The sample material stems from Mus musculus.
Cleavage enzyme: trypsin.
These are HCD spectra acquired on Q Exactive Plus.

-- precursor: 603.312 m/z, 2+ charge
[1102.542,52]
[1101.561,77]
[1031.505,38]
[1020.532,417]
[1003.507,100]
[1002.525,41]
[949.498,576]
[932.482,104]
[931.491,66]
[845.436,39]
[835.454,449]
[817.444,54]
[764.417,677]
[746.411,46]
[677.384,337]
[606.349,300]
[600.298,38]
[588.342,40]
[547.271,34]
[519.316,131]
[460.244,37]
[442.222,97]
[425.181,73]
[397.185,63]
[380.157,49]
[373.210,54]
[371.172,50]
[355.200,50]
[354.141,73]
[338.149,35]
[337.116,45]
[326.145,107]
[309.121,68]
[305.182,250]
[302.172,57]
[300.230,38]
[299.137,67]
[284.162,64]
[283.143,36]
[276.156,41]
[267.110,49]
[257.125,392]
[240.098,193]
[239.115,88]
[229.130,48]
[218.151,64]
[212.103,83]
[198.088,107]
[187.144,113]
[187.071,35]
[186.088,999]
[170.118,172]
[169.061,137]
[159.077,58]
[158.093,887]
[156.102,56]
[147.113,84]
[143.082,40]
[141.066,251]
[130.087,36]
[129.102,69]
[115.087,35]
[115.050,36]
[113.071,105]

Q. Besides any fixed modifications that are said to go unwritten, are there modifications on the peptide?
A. Yes. Present: hydroxyisobutyrylation on K9.

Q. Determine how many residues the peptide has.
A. 12 residues long.

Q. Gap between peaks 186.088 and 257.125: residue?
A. The residue mass of alanine (A) is 71.037, which matches the gap of 71.037.

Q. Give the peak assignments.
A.
147.113 y1
218.151 y2
305.182 y3
519.316 y4
606.349 y5
677.384 y6
764.417 y7
835.454 y8
949.498 y9
1020.532 y10
186.088 b2
257.125 b3
371.172 b4
129.102 y1-H2O
130.087 y1-NH3
588.342 y5-H2O
746.411 y7-H2O
817.444 y8-H2O
931.491 y9-H2O
1002.525 y10-H2O
1003.507 y10-NH3
169.061 b2-NH3
239.115 b3-H2O
240.098 b3-NH3
354.141 b4-NH3
425.181 b5-NH3
442.222 b9-H2O++
158.093 a2
229.130 a3
115.087 internal AA-CO
141.066 internal AS-H2O
143.082 internal AA
159.077 internal AS
284.162 internal SK(+86.04)-H2O
302.172 internal SK(+86.04)
355.200 internal ASK(+86.04)-H2O
373.210 internal ASK(+86.04)
460.244 internal SASK(+86.04)

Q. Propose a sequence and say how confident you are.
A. NAANASASK(+86.04)SAK
ID confidence: probable

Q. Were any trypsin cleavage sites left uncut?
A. There are none.

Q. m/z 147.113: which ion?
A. m/z 147.113 is identified as y1, representing the last residue (K), charge 1+.

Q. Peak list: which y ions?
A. y1, y2, y3, y4, y5, y6, y7, y8, y9 and y10.